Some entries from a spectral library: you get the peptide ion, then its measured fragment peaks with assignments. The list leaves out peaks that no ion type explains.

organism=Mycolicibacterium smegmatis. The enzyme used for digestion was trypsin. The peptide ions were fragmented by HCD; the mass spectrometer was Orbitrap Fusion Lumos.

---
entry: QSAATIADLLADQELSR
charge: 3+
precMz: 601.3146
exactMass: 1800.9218
Mz: [159.075,262.150,300.153,375.233,504.276,554.292,572.303,615.305,632.334,740.353,747.359,758.364,818.397,853.439,871.442,931.481]
rel_int: [0.04,0.09,0.07,0.10,0.15,0.08,0.09,0.06,0.28,0.28,0.49,0.44,1.00,0.20,0.09,0.29]
ann: ["internal-SA","y2","internal-IAD","y3","y4","b6-H2O","b6","y5-NH3","y5","b8-H2O","y6","b8","y7","b9-H2O","b9","y8"]
Posterior probability: 99%

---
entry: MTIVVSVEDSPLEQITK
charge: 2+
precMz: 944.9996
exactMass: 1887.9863
Mz: [215.083,215.138,233.094,314.208,328.168,346.178,445.247,613.335,828.481,915.514,1159.581,1258.643,1345.686,1444.742]
rel_int: [0.31,0.20,0.21,0.25,1.00,0.29,0.41,0.56,0.34,0.49,0.48,0.25,0.62,0.30]
ann: ["b2-H2O","internal-TI","b2","internal-TIV","b3-H2O","b3","b4","b6-H2O","y7","y8","y10","y11","y12","y13"]
Posterior probability: 99%

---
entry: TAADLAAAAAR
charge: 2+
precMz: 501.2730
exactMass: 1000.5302
Mz: [145.096,173.091,244.128,341.144,359.155,388.229,459.266,530.302,643.386,758.414,829.449]
rel_int: [0.81,0.78,0.18,0.21,0.29,0.14,0.71,1.00,0.46,0.41,0.73]
ann: ["a2","b2","b3","b4-H2O","b4","y4","y5","y6","y7","y8","y9"]
Posterior probability: 99%

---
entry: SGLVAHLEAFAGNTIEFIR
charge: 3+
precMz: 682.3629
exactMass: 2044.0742
Mz: [175.118,215.138,219.111,258.143,273.118,435.269,437.741,466.252,564.311,675.839,677.395,778.442,807.431,878.469,892.485,931.490,932.483,949.505,1003.518,1020.542,1025.534,1096.573,1153.603,1221.614]
rel_int: [0.20,0.07,0.08,0.15,0.12,0.36,0.19,0.12,1.00,0.13,0.82,0.38,0.25,0.91,0.27,0.25,0.38,0.63,0.23,0.27,0.53,0.27,0.13,0.11]
ann: ["y1","internal-TI","internal-AF","b3","internal-GNT","y3","y7-H2O++","y8-H2O++","y4","b14-H2O++","y5","y6","b8","b9","y7","y8-H2O","y8-NH3","y8","y9-NH3","y9","b10","b11","b12","y11-NH3"]
Posterior probability: 99%